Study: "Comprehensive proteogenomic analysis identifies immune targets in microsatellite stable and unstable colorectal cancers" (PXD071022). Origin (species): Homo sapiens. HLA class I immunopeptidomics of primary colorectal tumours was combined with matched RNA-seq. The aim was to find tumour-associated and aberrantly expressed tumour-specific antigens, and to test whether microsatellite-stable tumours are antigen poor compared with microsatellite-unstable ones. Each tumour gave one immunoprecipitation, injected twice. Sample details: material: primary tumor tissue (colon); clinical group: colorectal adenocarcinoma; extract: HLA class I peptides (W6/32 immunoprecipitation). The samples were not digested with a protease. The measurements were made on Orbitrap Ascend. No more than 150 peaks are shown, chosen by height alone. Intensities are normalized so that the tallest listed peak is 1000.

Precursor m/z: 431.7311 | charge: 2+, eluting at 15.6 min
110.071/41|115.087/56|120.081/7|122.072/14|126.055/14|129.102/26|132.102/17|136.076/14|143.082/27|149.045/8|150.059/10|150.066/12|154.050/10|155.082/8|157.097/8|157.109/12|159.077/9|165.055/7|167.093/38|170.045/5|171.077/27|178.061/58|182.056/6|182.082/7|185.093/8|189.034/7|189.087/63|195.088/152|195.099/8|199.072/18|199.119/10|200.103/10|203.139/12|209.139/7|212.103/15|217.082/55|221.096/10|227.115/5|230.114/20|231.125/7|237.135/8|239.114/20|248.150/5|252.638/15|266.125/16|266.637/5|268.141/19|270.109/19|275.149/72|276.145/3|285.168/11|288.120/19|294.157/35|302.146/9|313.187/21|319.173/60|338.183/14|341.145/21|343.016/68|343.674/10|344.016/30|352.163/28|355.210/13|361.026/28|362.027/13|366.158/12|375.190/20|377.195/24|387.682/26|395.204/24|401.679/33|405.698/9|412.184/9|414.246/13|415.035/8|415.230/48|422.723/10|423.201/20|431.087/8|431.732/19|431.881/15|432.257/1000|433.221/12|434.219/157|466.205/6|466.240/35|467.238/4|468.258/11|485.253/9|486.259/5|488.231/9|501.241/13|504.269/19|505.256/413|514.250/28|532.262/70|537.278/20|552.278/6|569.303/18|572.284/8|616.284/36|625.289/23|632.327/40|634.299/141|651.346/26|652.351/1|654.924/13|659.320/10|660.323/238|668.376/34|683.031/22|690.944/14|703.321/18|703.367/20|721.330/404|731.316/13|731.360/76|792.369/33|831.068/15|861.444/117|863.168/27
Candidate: GHVTHQAL
Match probability: 99%
Modifications: none
Molecular formula: C37H59N13O11
Theoretical neutral mass: 861.4457 Da
Backbone bonds with an ion: 6 of 7
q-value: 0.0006
Protein match: Interferon-induced protein 44 (IFI44, Q8TCB0)
Location: 212-219
Precursor neutral mass: 861.448 Da
Stretches of unproven order: G1-H2
Fragment matches: y1 at 132.102; y2 at 203.139; y4 at 468.258; y5 at 569.303; y6 at 668.376; b2 at 195.088; b3 at 294.157; b4 at 395.204; b5 at 532.262; b5++ at 266.637; b6 at 660.323; b7 at 731.360; y3-H2O at 313.187; y5-NH3 at 552.278; y6-NH3 at 651.346; b3-H2O at 276.145; b4-H2O at 377.195; b5-H2O at 514.250; a2 at 167.093; a5 at 504.269; a6 at 632.327; a7 at 703.367; p-H2O++ at 422.723; p++ at 431.732; HVT internal at 338.183; VTHQ internal at 466.240; immonium H at 110.071; y6-NH3 isotope at 652.351